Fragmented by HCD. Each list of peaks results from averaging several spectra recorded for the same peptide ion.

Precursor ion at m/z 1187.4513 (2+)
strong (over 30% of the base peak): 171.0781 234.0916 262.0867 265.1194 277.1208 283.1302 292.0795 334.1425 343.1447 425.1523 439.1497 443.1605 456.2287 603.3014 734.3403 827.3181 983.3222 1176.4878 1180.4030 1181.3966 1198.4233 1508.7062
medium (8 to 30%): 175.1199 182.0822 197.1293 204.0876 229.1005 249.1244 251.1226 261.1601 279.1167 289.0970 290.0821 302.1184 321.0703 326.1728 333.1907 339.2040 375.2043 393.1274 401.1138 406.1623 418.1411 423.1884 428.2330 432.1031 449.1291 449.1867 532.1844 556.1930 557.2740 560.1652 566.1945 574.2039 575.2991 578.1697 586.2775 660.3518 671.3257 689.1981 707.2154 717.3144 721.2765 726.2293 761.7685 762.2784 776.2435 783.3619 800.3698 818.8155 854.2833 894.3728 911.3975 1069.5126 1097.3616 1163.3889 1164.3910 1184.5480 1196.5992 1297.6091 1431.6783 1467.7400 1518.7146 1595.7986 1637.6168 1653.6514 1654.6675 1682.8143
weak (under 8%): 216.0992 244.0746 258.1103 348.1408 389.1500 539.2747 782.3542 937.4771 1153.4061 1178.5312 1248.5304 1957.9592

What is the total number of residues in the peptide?
18 residues in total.

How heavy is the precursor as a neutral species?
2372.888 Da. Working: subtract the proton mass 1.00728 from the m/z, then multiply by 2.

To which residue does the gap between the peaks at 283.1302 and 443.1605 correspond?
The spacing comes out at 160.0303. That corresponds to cysteine (C) with carbamidomethylation, residue mass 160.0306.

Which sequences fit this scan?
FEEC(cam)C(cam)QENTPMNIFMC(cam)TY (very strong, 99%)

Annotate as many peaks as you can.
182.0822 y1
249.1244 a2
265.1194 y2-H2O
277.1208 b2
283.1302 y2
343.1447 internal PMN
375.2043 internal NIF
393.1274 internal MC(cam)T
406.1623 b3
418.1411 internal C(cam)QE
425.1523 y3-H2O
439.1497 internal FMC(cam)
443.1605 y3
449.1291 internal C(cam)C(cam)Q
456.2287 internal PMNI
532.1844 internal C(cam)QEN
556.1930 y4-H2O
566.1945 b4
574.2039 y4
578.1697 internal EC(cam)C(cam)Q
603.3014 internal PMNIF
721.2765 y5
726.2293 b5
734.3403 internal PMNIFM
854.2833 b6
983.3222 b7
1097.3616 b8
1176.4878 y9
1180.4030 b9-H2O
1181.3966 b9-NH3
1198.4233 b9
1653.6514 b13
1654.6675 b13 isotope